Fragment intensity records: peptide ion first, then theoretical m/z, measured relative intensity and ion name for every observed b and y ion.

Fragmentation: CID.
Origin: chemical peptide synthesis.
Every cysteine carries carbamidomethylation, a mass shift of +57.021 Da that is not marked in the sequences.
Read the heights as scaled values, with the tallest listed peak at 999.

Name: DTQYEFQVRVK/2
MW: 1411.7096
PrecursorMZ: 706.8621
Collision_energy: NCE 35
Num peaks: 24
217.082 10 b2
246.181 40 y2
345.140 60 b3
388.742 20 y6++
402.282 240 y3
453.264 10 y7++
501.351 230 y4
508.204 120 b4
534.795 140 y8++
584.275 40 b9++
598.825 210 y9++
629.409 240 y5
633.809 60 b10++
637.246 90 b5
649.349 999 y10++
776.478 539 y6
784.315 60 b6
905.520 480 y7
912.373 40 b7
1011.442 60 b8
1068.584 500 y8
1167.543 120 b9
1196.642 40 y9
1266.611 140 b10

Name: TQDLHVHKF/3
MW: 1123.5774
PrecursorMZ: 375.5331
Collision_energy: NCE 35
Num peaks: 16
166.086 50 y1
230.114 210 b2
265.658 80 y4++
294.181 30 y2
298.145 70 b5++
334.187 70 y5++
345.140 190 b3
347.680 30 b6++
390.729 569 y6++
416.209 10 b7++
431.240 70 y3
448.243 999 y7++
480.257 130 b8++
512.272 340 y8++
530.309 60 y4
595.283 40 b5

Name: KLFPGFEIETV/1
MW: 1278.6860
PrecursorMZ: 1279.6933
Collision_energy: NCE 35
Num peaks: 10
389.255 10 b3
543.329 20 b5
690.397 80 b6
819.440 250 b7
891.446 999 y8
932.524 370 b8
1038.514 430 y9
1061.567 470 b9
1151.598 40 y10
1162.614 390 b10

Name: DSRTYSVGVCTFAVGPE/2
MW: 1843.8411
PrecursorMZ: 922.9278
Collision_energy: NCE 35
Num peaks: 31
302.135 230 y3
359.167 20 b3
401.203 120 y4
460.215 10 b4
472.240 100 y5
619.309 70 y6
623.278 160 b5
710.310 130 b6
720.356 80 y7
722.830 90 b13++
772.364 70 b14++
800.875 70 b15++
809.379 699 b7
821.898 20 y15++
849.401 130 b16++
865.414 90 y16++
866.400 80 b8
880.387 400 y8
965.469 719 b9
979.455 40 y9
1036.477 430 y10
1125.499 150 b10
1135.545 110 y11
1222.577 130 y12
1226.547 90 b11
1373.615 250 b12
1385.641 20 y13
1444.653 330 b13
1486.688 20 y14
1543.721 999 b14
1600.742 300 b15

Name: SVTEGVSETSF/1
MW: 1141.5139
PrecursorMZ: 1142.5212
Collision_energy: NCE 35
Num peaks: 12
354.166 28 y3
474.219 113 b5
570.241 28 y5
573.288 253 b6
660.320 169 b7
669.309 98 y6
726.330 281 y7
789.362 408 b8
855.373 281 y8
890.410 718 b9
956.421 999 y9
977.442 563 b10

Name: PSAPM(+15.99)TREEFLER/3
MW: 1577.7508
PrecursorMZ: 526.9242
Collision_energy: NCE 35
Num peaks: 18
175.119 20 y1
185.092 40 b2
256.129 30 b3
379.187 20 b7++
417.246 10 y3
489.754 20 y7++
500.217 20 b5
508.229 50 b9++
540.278 10 y8++
564.314 30 y4
581.763 10 b10++
613.795 20 y9++
638.306 40 b11++
662.322 739 y10++
693.357 10 y5
697.840 420 y11++
702.827 30 b12++
741.356 999 y12++

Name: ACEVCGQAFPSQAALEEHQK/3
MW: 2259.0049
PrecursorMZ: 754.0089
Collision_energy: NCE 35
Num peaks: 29
232.075 40 b2
361.118 100 b3
460.186 80 b4
463.241 10 y8++
527.270 10 y9++
541.273 10 y4
570.786 20 y10++
619.312 180 y11++
620.217 90 b5
670.315 30 y5
677.238 40 b6
692.846 210 y12++
728.365 190 y13++
783.400 50 y6
792.394 50 y14++
805.297 30 b7
820.905 470 y15++
854.437 20 y7
876.334 50 b8
900.920 999 y16++
925.474 10 y8
950.455 509 y17++
993.428 20 b18++
1014.976 619 y18++
1023.402 50 b9
1053.532 10 y9
1057.457 10 b19++
1140.564 10 y10
1237.617 50 y11

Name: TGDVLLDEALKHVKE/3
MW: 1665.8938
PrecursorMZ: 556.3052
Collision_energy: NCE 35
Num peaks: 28
159.076 10 b2
256.645 41 y4++
274.103 330 b3
276.155 51 y2
320.692 21 y5++
373.172 124 b4
375.224 41 y3
377.235 21 y6++
412.753 82 y7++
477.274 175 y8++
486.256 155 b5
512.283 340 y4
534.788 299 y9++
578.316 10 b11++
591.330 814 y10++
599.340 72 b6
640.378 103 y5
646.846 51 b12++
647.872 999 y11++
696.380 134 b13++
697.406 505 y12++
714.367 82 b7
753.462 72 y6
754.920 814 y13++
760.428 350 b14++
783.430 669 y14++
843.409 41 b8
953.541 10 y8

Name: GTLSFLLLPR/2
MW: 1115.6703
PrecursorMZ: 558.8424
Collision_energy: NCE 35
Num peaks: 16
175.119 30 y1
272.160 599 b3
359.193 40 b4
385.256 999 y3
423.266 20 y7++
479.808 90 y8++
498.340 250 y4
506.261 90 b5
530.332 599 y9++
611.424 200 y5
619.345 130 b6
732.429 430 b7
758.492 130 y6
845.513 539 b8
942.566 20 b9
958.608 10 y8

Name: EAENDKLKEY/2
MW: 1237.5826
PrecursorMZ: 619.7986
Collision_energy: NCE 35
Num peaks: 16
311.124 83 y2
439.219 333 y3
455.237 125 y7++
464.740 83 b8++
519.759 999 y8++
529.262 833 b9++
552.303 125 y4
555.277 291 y9++
559.199 83 b5
680.398 250 y5
687.294 42 b6
795.425 83 y6
800.378 166 b7
909.468 125 y7
928.473 291 b8
1038.510 83 y8